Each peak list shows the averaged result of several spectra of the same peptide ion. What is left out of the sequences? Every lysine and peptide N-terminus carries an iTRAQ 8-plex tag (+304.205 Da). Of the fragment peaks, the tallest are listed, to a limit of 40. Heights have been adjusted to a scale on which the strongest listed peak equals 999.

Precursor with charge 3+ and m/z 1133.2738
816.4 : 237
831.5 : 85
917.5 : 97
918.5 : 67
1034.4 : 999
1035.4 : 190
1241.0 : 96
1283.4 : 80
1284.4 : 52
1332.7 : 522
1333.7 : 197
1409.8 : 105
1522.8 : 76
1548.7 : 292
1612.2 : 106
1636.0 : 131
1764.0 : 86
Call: AQNNVMFEGILLKPSMVTPGAEATDR
Match confidence: 90%
PTMs: only the fixed ones | Theoretical neutral mass: 3396.7995 Da | Backbone bonds with an ion: 6 of 25 | Protein: Fructose-bisphosphate aldolase 1, chloroplastic (FBA1, Q9SJU4) | Residues: 256-281
Identified fragments:
y8	816.4
b5	831.5
y9	917.5
y9 M+1	918.5
b13^2	1034.4
b17^2	1241.0
b25^2	1612.2
y14	1764.0

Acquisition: Organism: Arabidopsis thaliana. The data were collected using CID fragmentation. Low-resolution MS/MS; allow 0.5 m/z on fragment masses.